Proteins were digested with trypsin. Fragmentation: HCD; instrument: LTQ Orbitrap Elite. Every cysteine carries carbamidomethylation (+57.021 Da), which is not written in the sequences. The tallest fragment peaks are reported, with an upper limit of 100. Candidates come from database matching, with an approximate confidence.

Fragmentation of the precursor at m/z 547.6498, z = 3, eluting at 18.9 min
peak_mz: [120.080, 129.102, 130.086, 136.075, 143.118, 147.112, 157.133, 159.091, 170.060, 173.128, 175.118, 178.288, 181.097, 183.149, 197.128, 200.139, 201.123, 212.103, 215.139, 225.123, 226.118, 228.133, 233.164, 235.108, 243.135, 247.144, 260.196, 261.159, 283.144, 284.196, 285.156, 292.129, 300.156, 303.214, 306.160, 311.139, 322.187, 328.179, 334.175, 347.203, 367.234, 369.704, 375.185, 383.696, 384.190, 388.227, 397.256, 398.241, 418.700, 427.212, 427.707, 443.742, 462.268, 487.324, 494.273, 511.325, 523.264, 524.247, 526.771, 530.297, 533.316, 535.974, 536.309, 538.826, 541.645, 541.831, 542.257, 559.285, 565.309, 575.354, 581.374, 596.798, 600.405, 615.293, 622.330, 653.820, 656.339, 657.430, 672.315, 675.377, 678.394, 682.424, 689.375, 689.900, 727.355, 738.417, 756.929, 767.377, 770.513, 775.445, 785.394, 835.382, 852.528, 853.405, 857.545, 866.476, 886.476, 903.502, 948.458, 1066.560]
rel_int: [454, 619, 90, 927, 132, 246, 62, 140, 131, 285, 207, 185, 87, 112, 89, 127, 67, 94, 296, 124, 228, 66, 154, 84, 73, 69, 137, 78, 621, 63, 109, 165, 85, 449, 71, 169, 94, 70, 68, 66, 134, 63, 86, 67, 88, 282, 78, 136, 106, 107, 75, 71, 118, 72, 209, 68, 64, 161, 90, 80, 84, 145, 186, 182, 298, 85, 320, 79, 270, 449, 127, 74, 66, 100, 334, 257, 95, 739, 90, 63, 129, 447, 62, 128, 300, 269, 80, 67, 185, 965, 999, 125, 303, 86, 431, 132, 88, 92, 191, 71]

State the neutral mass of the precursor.
1639.928 Da, calculated as (m/z − 1.00728) × 3.

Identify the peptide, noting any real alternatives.
QGSKGTPQSLGLNLIK (99%)

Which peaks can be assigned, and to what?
{"129.10": "y1-18", "130.09": "y1-17", "147.11": "y1", "260.20": "y2", "383.70": "b8-18(2+)", "384.19": "b4-17", "427.21": "b9-18(2+)", "427.71": "b9-17(2+)", "487.32": "y4", "533.32": "y10-17(2+)", "541.65": "p-18(3+)", "541.83": "y10(2+)", "542.26": "b6-17", "559.29": "b6", "600.41": "y5", "656.34": "b7", "657.43": "y6", "767.38": "b8-17", "770.51": "y7", "853.41": "b9-18", "857.55": "y8"}

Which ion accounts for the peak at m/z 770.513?
That peak, m/z 770.513, is y7: the last 7 residues (LGLNLIK), charge 1+.

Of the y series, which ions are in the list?
y1, y2, y4, y5, y6, y7, y8 and y10.

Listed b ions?
b6 and b7.